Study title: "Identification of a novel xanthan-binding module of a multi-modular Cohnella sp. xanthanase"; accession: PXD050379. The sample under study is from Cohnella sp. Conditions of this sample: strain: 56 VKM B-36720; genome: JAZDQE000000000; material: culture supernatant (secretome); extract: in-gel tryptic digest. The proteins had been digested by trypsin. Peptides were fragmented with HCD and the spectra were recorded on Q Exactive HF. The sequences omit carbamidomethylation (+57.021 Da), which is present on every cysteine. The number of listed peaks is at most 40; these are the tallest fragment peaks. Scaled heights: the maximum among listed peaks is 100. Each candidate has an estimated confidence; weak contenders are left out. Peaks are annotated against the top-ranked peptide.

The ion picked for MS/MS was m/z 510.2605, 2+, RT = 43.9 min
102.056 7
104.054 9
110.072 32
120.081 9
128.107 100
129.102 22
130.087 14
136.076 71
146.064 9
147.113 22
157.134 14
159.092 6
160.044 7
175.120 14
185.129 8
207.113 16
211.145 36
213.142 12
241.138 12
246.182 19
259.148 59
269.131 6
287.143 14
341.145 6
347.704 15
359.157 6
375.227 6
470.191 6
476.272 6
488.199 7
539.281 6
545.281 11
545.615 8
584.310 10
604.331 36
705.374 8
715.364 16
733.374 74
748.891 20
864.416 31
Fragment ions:
102.056 → imm. E
104.054 → imm. M
128.107 → a1
129.102 → y1-H2O
130.087 → y1-NH3
147.113 → y1
246.182 → y2
259.148 → a2
269.131 → b2-H2O
287.143 → b2
359.157 → EGAT internal
375.227 → y3
476.272 → y4
604.331 → y6
715.364 → y7-H2O
733.374 → y7
864.416 → y8
Sequences that fit:
1) [+42.0106]-LMEGATEVK | more likely than not
Neutral mass: 1018.506 Da